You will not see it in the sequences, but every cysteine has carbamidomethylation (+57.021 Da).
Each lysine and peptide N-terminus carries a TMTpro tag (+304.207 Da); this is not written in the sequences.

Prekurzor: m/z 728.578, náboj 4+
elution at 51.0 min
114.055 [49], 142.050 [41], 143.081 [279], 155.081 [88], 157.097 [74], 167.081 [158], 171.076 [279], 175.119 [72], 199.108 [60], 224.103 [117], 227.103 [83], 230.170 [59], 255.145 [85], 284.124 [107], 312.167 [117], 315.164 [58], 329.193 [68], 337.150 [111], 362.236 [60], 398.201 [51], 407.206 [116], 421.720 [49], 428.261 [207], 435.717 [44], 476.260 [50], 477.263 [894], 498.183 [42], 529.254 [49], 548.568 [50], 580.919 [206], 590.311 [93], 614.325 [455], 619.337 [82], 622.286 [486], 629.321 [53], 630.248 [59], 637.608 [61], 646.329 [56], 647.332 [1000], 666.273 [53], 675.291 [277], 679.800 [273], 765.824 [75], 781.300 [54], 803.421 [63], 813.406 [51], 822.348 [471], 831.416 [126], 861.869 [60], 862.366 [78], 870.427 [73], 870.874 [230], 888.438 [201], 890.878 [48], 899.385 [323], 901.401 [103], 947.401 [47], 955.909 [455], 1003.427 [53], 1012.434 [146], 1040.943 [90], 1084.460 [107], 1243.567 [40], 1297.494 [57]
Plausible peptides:
* GDP[Oxidation]GPSGP[Oxidation]P[Oxidation]GPP[Oxidation]GDDGERGDDGEVGPR | 0.90
Mods: oxidation on P3, oxidation on P8, oxidation on P9 and oxidation on P12; Bonds covered: 20 of 26; From protein: Collagen alpha-1(V) chain (COL5A1, P20908); Residues: 646-672; Species: Homo sapiens; Observed mass: 2910.283 Da; Residues the ladder does not order: G13-D14, G16-E17, G19-D21, G22-E23, G25-P26
Assigned peaks:
114.055 [49] none, 142.050 [41] none, 143.081 [279] int P[Oxidation]G-CO, 155.081 [88] int GP, 157.097 [74] int VG, 167.081 [158] none, 171.076 [279] int P[Oxidation]G, 175.119 [72] y1, 199.108 [60] int P[Oxidation]P[Oxidation]-CO, 224.103 [117] none, 227.103 [83] int P[Oxidation]P[Oxidation], 230.170 [59] none, 255.145 [85] y2-NH3, 284.124 [107] int GP[Oxidation]P[Oxidation], 312.167 [117] y3-NH3, 315.164 [58] none, 329.193 [68] y3, 337.150 [111] none, 362.236 [60] b1, 398.201 [51] none, 407.206 [116] none, 421.720 [49] none, 428.261 [207] y4, 435.717 [44] none, 476.260 [50] none, 477.263 [894] b2, 498.183 [42] int PP[Oxidation]GDD, 529.254 [49] y10 2+, 548.568 [50] y16 3+, 580.919 [206] y17 3+, 590.311 [93] b3, 614.325 [455] y6, 619.337 [82] a4, 622.286 [486] y12 2+, 629.321 [53] b4-H2O, 630.248 [59] none, 637.608 [61] y19 3+, 646.329 [56] none, 647.332 [1000] b4, 666.273 [53] none, 675.291 [277] y20 3+, 679.800 [273] y13 2+, 765.824 [75] y15 2+, 781.300 [54] none, 803.421 [63] a6, 813.406 [51] b6-H2O, 822.348 [471] y16 2+, 831.416 [126] b6, 861.869 [60] y17-H2O 2+, 862.366 [78] y17-NH3 2+, 870.427 [73] b7-H2O, 870.874 [230] y17 2+, 888.438 [201] b7, 890.878 [48] y18-NH3 2+, 899.385 [323] y18 2+, 901.401 [103] y9, 947.401 [47] y19-NH3 2+, 955.909 [455] y19 2+, 1003.427 [53] y20-H2O 2+, 1012.434 [146] y20 2+, 1040.943 [90] y21 2+, 1084.460 [107] y22 2+, 1243.567 [40] y12, 1297.494 [57] none

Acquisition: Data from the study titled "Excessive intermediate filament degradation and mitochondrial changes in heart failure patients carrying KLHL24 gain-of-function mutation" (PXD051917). Species: Homo sapiens. Digestion of the proteins employed trypsin. MS instrument: Orbitrap Exploris 480 | fragmentation: HCD.